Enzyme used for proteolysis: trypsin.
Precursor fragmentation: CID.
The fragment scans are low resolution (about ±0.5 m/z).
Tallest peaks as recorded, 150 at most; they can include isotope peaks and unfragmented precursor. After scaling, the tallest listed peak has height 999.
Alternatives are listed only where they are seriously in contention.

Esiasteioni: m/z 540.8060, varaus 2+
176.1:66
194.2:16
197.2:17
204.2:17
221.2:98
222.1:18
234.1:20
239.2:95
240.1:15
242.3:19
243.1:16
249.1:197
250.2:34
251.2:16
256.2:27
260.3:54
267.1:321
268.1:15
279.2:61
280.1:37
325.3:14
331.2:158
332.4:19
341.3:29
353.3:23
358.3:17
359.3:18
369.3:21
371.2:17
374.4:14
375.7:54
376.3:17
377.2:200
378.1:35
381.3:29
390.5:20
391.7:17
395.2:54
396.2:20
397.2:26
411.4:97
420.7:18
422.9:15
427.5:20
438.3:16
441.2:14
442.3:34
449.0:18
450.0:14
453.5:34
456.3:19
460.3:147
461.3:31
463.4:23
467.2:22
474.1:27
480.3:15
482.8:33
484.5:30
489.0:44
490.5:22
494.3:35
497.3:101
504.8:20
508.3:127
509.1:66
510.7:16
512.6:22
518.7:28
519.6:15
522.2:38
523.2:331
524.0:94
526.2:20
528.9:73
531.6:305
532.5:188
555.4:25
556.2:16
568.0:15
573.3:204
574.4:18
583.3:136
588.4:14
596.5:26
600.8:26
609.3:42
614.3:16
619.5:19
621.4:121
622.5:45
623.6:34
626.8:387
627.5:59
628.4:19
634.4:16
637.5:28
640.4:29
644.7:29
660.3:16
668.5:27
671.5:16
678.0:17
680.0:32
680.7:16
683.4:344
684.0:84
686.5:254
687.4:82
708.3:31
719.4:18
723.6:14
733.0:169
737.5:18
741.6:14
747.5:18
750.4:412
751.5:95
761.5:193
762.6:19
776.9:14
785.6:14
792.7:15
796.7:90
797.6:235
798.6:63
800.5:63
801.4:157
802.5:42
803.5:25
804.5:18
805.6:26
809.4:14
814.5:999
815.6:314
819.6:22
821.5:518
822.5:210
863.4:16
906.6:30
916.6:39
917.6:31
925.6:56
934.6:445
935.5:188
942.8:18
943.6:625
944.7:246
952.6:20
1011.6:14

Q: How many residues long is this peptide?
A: It contains 9 residues.

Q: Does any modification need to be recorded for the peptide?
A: Nope.

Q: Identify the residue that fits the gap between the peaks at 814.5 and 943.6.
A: The spacing comes out at 129.1. That corresponds to glutamate (E), residue mass 129.0.

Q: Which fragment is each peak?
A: y2 260.3; y3 331.2; y4 460.3; y5 573.3; y6 686.5; y7 814.5; y8 943.6; b2 267.1; b3 395.2; b4 508.3; b5 621.4; b6 750.4; b7 821.5; b7++ 411.4; b8 934.6; y4-H2O 442.3; y5-H2O 555.4; y6-H2O 668.5; y8-H2O 925.6; b2-H2O 249.1; b3-H2O 377.2; a2 239.2; a8 906.6; precursor-H2O++ 531.6; b3 iso1 396.2; y4 iso1 461.3; y5 iso1 574.4; b5 iso1 622.5; y6 iso1 687.4; b6 iso1 751.5; y7 iso1 815.6; b7 iso1 822.5; b8 iso1 935.5; y8 iso1 944.7

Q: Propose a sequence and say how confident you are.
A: {"HEQIIEAIK": "99%"}

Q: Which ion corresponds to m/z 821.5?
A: Peak at m/z 821.5, assigned b7: the first 7 residues (HEQIIEA), charge 1+.

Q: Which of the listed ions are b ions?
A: b2, b3, b4, b5, b6, b7 and b8.

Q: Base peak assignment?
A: Identity of m/z 814.5: y7 - the last 7 residues (QIIEAIK), charge 1+.